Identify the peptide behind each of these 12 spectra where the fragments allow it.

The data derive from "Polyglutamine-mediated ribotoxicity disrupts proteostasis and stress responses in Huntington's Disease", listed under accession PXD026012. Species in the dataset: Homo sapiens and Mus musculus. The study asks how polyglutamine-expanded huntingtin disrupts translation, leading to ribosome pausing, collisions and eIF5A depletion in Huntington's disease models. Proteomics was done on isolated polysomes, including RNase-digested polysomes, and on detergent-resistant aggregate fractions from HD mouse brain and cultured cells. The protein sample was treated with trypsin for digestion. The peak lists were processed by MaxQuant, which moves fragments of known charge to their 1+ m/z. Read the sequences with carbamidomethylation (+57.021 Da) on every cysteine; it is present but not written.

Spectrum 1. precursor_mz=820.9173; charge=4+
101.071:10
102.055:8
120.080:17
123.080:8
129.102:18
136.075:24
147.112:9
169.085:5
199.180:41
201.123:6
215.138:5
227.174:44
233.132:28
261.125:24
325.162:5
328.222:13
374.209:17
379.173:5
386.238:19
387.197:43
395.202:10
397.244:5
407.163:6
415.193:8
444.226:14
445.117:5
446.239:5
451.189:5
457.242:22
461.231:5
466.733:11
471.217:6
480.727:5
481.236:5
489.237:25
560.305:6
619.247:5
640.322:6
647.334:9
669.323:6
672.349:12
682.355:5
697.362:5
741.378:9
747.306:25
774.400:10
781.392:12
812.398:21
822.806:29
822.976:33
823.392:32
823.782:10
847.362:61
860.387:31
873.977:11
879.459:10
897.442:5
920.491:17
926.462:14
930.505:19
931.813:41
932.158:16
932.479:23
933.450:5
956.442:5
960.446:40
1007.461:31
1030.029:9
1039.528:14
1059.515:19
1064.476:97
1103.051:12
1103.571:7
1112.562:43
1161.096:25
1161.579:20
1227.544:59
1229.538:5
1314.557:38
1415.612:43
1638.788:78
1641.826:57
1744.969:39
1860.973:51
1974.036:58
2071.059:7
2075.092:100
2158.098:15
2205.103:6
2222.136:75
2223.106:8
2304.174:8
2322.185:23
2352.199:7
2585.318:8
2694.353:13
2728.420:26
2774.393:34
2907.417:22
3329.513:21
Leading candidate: none found

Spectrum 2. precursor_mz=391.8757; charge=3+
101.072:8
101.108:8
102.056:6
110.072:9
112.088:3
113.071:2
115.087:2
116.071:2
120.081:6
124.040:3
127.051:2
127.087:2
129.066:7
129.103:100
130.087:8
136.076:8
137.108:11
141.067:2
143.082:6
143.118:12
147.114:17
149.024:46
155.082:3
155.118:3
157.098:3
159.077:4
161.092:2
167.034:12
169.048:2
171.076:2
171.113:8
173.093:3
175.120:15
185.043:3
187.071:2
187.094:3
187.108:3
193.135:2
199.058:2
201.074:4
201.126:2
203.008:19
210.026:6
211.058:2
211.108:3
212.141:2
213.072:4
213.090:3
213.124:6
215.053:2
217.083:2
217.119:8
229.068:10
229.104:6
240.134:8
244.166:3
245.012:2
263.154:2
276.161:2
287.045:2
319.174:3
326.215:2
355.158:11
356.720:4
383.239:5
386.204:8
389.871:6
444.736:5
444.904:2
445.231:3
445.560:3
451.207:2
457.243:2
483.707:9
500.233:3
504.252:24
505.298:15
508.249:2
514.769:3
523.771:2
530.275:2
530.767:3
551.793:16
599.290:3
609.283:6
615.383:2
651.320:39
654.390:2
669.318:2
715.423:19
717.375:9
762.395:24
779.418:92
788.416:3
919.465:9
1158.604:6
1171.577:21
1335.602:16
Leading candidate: AGEKAPDTKEK
Chance of being right: 0.80
Ion assignments: 101.072 a2; 101.108 immonium K; 102.056 immonium E; 129.066 b2; 129.103 y1-H2O; 130.087 y1-NH3; 147.114 y1; 386.204 b4; 457.243 b5; 505.298 y4; 514.769 y9-NH3^2; 551.793 y10^2; 651.320 b7-H2O; 669.318 b7; 717.375 y6; 788.416 y7

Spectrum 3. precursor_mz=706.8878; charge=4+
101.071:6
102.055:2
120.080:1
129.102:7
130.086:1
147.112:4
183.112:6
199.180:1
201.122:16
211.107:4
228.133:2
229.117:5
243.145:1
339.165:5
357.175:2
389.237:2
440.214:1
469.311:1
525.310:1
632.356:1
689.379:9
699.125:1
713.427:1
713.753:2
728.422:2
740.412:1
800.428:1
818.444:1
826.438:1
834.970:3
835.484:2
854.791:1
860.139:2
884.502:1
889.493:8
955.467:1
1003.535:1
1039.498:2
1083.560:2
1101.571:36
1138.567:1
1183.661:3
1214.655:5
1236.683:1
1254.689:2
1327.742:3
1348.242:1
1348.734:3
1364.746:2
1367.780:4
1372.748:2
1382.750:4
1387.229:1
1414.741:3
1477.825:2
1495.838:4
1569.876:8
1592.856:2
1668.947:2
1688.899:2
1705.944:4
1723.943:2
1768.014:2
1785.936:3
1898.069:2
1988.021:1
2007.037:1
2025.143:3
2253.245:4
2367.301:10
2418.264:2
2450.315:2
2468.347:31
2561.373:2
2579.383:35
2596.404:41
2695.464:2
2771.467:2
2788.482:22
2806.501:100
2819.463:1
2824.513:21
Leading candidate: no reliable match

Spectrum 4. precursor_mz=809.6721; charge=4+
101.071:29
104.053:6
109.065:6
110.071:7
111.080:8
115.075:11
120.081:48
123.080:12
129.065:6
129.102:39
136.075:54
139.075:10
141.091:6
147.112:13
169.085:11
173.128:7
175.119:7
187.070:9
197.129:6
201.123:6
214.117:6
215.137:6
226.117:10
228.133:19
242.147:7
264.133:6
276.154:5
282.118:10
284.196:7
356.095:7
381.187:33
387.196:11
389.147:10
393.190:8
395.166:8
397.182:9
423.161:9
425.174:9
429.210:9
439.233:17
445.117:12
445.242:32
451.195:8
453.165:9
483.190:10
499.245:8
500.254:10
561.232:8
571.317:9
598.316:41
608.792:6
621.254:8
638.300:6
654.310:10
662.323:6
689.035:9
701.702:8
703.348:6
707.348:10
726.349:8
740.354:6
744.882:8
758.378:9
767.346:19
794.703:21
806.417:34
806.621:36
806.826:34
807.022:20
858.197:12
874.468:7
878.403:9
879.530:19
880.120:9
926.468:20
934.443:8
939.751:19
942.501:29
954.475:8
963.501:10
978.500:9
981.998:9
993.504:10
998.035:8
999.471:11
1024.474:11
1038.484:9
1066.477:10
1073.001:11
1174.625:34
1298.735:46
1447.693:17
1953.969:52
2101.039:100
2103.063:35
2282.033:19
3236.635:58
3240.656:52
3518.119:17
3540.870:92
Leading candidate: unknown

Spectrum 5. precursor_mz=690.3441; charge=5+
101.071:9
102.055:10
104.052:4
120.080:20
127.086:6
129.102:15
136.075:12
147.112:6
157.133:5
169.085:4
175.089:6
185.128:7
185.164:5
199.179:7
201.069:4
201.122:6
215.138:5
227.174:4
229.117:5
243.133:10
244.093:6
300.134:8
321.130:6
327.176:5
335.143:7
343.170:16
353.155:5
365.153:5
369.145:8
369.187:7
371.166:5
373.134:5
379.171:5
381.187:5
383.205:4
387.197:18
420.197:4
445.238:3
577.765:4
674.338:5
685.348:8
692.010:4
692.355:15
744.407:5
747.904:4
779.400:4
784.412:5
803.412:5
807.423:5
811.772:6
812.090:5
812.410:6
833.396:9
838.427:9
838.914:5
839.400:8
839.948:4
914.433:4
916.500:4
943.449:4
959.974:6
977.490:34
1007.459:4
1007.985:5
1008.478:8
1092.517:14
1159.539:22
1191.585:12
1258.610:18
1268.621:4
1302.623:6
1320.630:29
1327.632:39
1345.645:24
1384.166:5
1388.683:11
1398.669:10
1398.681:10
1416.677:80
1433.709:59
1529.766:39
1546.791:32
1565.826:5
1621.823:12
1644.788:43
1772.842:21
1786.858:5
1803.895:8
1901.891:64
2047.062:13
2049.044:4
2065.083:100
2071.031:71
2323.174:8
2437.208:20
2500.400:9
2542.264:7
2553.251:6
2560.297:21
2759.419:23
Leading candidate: no peptide assigned

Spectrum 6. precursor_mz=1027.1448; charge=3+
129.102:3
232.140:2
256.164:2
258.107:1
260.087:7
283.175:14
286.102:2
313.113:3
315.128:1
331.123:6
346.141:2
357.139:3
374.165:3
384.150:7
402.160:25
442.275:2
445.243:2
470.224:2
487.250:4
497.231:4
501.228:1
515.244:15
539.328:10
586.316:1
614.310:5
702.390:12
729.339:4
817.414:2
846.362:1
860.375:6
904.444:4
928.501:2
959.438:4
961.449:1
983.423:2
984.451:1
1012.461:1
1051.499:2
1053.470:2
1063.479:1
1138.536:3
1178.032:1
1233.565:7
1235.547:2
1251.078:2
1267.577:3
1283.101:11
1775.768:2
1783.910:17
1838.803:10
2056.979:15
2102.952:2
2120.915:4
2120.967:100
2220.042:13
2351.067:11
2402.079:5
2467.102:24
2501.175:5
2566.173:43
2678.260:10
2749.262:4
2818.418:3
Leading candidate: unassigned

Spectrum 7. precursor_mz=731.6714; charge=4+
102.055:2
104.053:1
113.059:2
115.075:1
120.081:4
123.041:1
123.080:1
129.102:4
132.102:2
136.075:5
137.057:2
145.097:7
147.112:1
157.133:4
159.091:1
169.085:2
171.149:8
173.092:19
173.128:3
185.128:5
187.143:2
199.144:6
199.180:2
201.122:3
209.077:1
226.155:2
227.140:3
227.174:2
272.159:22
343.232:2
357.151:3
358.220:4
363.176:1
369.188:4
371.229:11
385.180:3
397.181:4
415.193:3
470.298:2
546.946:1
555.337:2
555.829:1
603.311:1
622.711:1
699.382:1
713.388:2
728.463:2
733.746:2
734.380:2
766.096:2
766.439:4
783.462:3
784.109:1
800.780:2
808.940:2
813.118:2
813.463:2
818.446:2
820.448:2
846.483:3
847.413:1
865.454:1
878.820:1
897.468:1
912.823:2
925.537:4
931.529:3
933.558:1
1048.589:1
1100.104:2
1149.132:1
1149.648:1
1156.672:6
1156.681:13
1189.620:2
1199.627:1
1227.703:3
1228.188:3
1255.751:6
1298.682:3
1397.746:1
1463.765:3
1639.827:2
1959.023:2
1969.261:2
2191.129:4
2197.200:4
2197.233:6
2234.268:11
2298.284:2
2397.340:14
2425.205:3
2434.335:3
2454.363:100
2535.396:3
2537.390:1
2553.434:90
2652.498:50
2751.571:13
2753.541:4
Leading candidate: SLAVLEGASLVVGKDGFIKAIGPADVIQR
Chance of being right: 0.45
Ion assignments: 102.055 immonium E; 120.081 immonium F; 173.128 a2; 201.122 b2; 272.159 b3; 343.232 a4; 371.229 b4; 2553.434 y25; 2652.498 y26

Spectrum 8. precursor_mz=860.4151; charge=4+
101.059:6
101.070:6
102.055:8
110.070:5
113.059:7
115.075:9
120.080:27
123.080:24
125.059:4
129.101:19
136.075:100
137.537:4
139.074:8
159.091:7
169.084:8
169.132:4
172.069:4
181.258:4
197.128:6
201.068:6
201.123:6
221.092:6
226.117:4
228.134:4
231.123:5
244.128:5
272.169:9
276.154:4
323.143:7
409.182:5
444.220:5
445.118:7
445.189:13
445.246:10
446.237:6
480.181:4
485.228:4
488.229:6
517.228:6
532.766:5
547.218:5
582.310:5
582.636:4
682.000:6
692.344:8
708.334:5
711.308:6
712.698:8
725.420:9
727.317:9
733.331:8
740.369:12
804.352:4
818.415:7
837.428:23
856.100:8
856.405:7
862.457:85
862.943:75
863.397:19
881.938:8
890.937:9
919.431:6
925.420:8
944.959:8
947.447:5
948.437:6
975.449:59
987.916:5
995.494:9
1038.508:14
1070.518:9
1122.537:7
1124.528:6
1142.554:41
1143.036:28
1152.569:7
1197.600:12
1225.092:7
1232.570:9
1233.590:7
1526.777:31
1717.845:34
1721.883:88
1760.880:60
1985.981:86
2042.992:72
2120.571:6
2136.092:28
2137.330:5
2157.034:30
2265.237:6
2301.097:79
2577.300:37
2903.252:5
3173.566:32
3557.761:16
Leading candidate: VPM[+15.9949]NGFAELYGSNGPQSFTVEQWGTPDKLPR
Chance of being right: 0.90
Calculated monoisotopic mass: 3437.6350 Da | Error: -1.1 ppm | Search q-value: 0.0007
Ion assignments: 101.070 immonium Q; 102.055 immonium E; 120.080 immonium F; 136.075 immonium Y; 159.091 immonium W; 169.132 a2; 172.069 internal NG; 197.128 b2; 201.123 internal TV; 221.092 internal YG; 226.117 internal PQ; 244.128 internal DK; 272.169 y2; 725.420 y6; 733.331 b7; 837.428 y14^2; 944.959 y16^2; 975.449 b9; 1070.518 y19-NH3^2; 1122.537 y20^2; 1142.554 y21-NH3^2; 1197.600 y10; 1232.570 y22^2; 1526.777 y13; 1760.880 y15; 1985.981 y17; 2042.992 y18; 2157.034 y19; 2301.097 y21

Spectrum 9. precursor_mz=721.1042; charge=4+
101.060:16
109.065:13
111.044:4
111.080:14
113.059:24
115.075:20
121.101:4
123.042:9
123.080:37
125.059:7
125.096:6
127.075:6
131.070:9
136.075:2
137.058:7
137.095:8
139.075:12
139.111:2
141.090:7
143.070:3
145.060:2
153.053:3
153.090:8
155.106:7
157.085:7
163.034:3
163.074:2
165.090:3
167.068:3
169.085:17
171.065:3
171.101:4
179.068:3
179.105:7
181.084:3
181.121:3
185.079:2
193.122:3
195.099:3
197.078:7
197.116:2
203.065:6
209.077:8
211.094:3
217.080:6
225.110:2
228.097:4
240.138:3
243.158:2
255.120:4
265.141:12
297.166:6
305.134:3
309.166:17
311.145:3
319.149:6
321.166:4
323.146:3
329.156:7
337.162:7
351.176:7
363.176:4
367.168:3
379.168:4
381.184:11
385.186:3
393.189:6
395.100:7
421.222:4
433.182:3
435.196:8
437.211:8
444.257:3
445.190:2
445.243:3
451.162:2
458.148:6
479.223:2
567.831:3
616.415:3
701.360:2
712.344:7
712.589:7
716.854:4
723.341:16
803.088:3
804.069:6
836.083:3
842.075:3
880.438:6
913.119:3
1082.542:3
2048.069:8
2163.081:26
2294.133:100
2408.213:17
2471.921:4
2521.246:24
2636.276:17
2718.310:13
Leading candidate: GSTDNLMDDIERAVDDGVNTFKVLTR
Chance of being right: 0.90
Calculated monoisotopic mass: 2880.3924 Da | Error: -1.6 ppm | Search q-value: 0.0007
Ion assignments: 145.060 b2; 228.097 b3-H2O; 458.148 b5-NH3; 567.831 y10^2; 616.415 y5; 716.854 precursor-NH3^4; 803.088 y21^3; 913.119 y24^3; 2048.069 y18; 2163.081 y19; 2294.133 y20; 2521.246 y22; 2636.276 y23

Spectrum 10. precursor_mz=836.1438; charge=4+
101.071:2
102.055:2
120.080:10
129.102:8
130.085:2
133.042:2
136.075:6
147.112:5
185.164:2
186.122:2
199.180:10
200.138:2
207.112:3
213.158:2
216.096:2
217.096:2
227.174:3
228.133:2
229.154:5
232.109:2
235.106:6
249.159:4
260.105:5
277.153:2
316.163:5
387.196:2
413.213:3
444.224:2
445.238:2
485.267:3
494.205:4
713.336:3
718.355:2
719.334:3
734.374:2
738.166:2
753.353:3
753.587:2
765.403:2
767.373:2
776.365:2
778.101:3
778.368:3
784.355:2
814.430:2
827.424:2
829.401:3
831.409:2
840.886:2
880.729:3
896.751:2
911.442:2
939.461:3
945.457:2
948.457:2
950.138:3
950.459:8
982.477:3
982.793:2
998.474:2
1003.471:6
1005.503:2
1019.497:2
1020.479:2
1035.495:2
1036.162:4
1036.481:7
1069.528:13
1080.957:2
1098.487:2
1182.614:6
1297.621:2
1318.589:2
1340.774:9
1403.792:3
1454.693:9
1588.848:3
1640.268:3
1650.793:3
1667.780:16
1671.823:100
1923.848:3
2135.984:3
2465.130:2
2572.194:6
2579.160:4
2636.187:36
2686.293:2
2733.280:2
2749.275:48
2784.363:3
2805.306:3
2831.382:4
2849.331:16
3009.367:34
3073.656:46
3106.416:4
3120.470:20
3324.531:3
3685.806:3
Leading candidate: FSVCVLGDQQHCDEAKAVDIPHM[+15.9949]DIEALK
Chance of being right: 0.90
Calculated monoisotopic mass: 3340.5526 Da | Error: -2.0 ppm | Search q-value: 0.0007
Ion assignments: 101.071 immonium Q; 102.055 immonium E; 120.080 immonium F; 129.102 y1-H2O; 130.085 y1-NH3; 133.042 immonium C(cam); 147.112 y1; 207.112 a2; 217.096 b2-H2O; 235.106 b2; 316.163 b3-H2O; 494.205 b4; 734.374 y13^2; 1003.471 y26^3; 1036.481 y27^3; 1069.528 y9; 1182.614 y10; 1297.621 y11; 1318.589 y23^2; 2572.194 y23-CH4SO; 2579.160 y22; 2636.187 y23; 2749.275 y24

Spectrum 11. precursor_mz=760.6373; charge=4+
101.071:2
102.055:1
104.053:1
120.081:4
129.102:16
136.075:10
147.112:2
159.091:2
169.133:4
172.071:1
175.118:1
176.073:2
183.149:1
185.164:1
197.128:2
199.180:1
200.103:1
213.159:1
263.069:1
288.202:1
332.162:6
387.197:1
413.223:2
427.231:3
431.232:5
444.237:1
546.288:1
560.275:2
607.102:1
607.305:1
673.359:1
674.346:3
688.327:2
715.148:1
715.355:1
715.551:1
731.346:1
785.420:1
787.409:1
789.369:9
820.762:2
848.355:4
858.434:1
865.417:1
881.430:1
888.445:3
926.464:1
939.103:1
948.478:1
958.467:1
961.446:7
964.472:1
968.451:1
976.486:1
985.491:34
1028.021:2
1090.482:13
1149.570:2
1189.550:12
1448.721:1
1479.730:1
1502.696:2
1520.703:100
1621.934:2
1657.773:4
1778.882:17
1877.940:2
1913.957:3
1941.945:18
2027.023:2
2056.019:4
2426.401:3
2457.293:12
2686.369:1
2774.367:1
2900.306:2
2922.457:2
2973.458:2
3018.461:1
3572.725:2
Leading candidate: AM[+15.9949]SRPILYSNWLSKDYIPVDQEELR
Chance of being right: 0.99
Calculated monoisotopic mass: 3038.5172 Da | Error: +1.0 ppm | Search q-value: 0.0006
Ion assignments: 101.071 immonium Q; 102.055 immonium E; 104.053 immonium M; 136.075 immonium Y; 159.091 immonium W; 175.118 y1; 288.202 y2; 546.288 y4; 674.346 y5; 789.369 y6; 881.430 b15-NH3^2; 888.445 y7; 985.491 y8; 1028.021 b17^2; 1149.570 b10; 1448.721 b12; 1778.882 b15; 1877.940 b16-CH4SO; 1913.957 a16; 1941.945 b16

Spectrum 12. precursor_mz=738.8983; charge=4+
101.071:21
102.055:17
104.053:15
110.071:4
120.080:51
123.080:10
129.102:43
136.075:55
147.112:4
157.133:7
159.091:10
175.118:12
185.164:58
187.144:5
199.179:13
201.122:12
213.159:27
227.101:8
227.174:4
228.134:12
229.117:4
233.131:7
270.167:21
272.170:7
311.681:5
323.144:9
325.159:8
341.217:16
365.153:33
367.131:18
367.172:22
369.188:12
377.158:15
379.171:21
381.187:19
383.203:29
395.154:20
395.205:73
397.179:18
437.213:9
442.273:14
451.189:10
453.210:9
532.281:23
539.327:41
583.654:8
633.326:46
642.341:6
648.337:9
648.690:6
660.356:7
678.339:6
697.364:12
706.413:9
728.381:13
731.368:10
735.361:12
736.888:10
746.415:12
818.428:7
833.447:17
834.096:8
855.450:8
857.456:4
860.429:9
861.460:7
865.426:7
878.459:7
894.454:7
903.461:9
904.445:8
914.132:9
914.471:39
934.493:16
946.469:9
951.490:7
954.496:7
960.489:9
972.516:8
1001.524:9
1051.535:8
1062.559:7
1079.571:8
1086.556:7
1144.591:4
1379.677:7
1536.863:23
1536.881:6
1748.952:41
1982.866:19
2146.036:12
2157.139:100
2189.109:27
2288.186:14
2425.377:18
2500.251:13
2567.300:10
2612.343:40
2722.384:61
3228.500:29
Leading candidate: LVQLADMLLNHNRNVTSVTSLTTQQR
Chance of being right: 0.90
Calculated monoisotopic mass: 2951.5611 Da | Error: +1.0 ppm | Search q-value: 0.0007
Ion assignments: 101.071 immonium Q; 104.053 immonium M; 110.071 immonium H; 175.118 y1; 185.164 a2; 213.159 b2; 341.217 b3; 532.281 y4; 633.326 y5; 746.415 y6; 833.447 y7; 857.456 b15-H2O^2; 914.132 y24^3; 934.493 y8; 951.490 b17-H2O^2; 960.489 b17^2; 1001.524 b18-NH3^2; 2189.109 b20-H2O; 2612.343 y23; 2722.384 y24-H2O